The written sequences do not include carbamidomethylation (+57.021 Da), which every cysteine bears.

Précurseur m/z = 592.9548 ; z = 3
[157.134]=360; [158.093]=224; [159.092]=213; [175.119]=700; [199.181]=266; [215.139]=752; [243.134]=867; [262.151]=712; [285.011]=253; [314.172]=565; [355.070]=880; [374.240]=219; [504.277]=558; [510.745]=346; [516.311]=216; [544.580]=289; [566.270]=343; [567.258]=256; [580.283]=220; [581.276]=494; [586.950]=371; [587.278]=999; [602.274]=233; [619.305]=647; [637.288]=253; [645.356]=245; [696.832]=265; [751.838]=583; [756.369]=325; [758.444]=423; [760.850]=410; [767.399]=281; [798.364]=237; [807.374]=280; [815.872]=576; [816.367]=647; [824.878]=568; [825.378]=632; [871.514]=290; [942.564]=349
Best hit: KQELEEILHDLESR with a potassium ion in place of a proton (+37.956 Da); the site is not settled
Reliability: probable, 90%
Could also be: none in contention
Organism: Homo sapiens
Measured neutral mass: 1775.843 Da
Peaks accounted for:
587.278  precursor-NH3^3
243.134  int(EL)
215.139  int(EL-CO)
262.151  y2
175.119  y1
619.305  y5
816.367  y13-NH3^2
825.378  y13^2 isotope
751.838  y12-H2O^2
815.872  y13-H2O^2
824.878  y13^2
504.277  y4
760.850  y12^2
586.950  precursor-H2O^3
566.270  y9-H2O^2
756.369  y6
637.288  b10^2
602.274  y5-NH3
158.093  y1-NH3

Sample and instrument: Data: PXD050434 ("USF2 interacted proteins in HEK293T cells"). Sample from Homo sapiens. Conditions of this sample: strain: HEK293T; material: cells; genotype: overexpression of GFP-USF2; treatment: GFP-Trap pull-down (bait GFP-USF2); extract: GFP-Trap eluate. Digestion: trypsin. Mass spectrometer: Orbitrap Exploris 240. Fragmentation method: HCD.